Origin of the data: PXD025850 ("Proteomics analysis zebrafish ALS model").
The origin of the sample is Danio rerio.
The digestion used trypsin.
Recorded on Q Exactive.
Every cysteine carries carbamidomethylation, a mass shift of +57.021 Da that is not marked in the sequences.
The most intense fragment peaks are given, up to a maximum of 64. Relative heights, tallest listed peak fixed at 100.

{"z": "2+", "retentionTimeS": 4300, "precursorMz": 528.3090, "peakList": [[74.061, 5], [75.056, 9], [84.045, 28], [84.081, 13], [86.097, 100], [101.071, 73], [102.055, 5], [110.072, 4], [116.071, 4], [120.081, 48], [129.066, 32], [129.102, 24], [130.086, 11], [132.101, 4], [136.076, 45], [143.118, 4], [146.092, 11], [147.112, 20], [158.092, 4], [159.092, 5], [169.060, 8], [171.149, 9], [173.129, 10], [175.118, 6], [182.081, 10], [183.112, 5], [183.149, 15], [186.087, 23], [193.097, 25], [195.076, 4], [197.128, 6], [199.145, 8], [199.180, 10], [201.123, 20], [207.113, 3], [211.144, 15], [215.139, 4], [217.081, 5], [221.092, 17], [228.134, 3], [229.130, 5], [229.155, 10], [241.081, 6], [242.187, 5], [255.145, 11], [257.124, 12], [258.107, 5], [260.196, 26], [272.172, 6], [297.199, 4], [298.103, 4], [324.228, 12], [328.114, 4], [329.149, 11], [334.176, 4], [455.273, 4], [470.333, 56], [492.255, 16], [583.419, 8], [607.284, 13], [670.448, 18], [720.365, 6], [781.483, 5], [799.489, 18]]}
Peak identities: [(147.112, "y1 +K"), (260.196, "y2 +L"), (470.333, "y4 +PI"), (583.419, "y5 +L"), (670.448, "y6 +S"), (799.489, "y7 +E"), (129.066, "b2 +AG"), (257.124, "b3 +Q"), (129.102, "y1-H2O"), (130.086, "y1-NH3"), (242.187, "y2-H2O"), (781.483, "y7-H2O"), (455.273, "y8-H2O 2+"), (101.071, "a2"), (229.130, "a3"), (158.092, "internal-GQ-CO"), (173.129, "internal-SL-CO"), (183.112, "internal-SL-H2O"), (183.149, "internal-LP-CO"), (186.087, "internal-GQ"), (201.123, "internal-SL"), (211.144, "internal-LP"), (217.081, "internal-ES"), (258.107, "internal-QE"), (324.228, "internal-LPI"), (84.045, "immonium E-H2O"), (84.081, "immonium K-NH3"), (86.097, "immonium L/I"), (102.055, "immonium E")]
Call: AGQESLPILK (confidence 99%)
Modified residues: none; Formula: C47H82N12O15; Calculated mass: 1054.6023 Da; Share of listed intensity explained: 62%; Bond coverage: 7 of 9; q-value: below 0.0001; Order not shown by the fragments: A1-G2, P7-I8
Probable co-eluting peptide: GYLIDGYPR/2 at m/z 527.27, with y1 175.118, b2 221.092, y2 272.172, b3 334.176, y4 492.255, y5 607.284, y6 720.365